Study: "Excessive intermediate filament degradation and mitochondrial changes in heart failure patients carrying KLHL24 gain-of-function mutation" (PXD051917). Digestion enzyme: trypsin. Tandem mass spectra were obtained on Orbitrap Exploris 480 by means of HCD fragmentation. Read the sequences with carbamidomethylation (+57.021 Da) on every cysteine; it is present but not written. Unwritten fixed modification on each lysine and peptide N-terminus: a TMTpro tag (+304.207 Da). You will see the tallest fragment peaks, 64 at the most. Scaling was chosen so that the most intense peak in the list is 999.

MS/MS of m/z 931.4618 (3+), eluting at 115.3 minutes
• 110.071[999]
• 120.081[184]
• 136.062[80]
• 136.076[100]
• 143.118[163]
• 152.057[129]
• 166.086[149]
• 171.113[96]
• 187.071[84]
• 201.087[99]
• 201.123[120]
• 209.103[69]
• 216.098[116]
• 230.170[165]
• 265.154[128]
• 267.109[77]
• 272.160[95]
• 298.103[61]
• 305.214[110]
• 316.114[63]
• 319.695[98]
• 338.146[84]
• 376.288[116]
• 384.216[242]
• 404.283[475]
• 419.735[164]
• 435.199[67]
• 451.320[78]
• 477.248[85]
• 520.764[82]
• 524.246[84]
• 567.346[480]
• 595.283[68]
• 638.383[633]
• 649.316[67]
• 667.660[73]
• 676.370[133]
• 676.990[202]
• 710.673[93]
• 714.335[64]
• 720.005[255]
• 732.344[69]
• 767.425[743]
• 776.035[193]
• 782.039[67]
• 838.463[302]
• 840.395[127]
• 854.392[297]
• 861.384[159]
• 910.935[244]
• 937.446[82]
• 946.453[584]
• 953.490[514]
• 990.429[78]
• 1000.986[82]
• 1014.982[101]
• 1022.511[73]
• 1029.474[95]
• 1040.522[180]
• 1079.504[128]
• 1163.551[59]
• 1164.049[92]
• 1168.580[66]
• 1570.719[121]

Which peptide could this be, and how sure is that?
VYAEADSQESADHLAHEVSLAVF
Confidence: almost certain, 99%

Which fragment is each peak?
Imm-H at 110.071; b4+ at 767.425; b3+ at 638.383; b15++ at 946.453; b6+ at 953.490; b2+ at 567.346; b1+ at 404.283; b5+ at 838.463; b13++ at 854.392; b14++ at 910.935; Imm-F at 120.081; b7+ at 1040.522; internal-AV-CO at 143.118; y1+ at 166.086; y2+ at 265.154; b17++ at 1079.504; b12+ at 1570.719; internal-SL at 201.123; internal-SQ at 216.098; a1+ at 376.288; intact tag at 305.214; b16++ at 1014.982; Imm-Y at 136.076; internal-AE at 201.087; internal-AV at 171.113; internal-SLA at 272.160; b19-NH3++ at 1164.049; internal-AD at 187.071; internal-AHE at 338.146; b15-H2O++ at 937.446; internal-HE at 267.109; b7-H2O+ at 1022.511; internal-AH at 209.103; b8+ at 1168.580; internal-EAD at 316.114; internal-EAD-H2O at 298.103; b19-H2O++ at 1163.551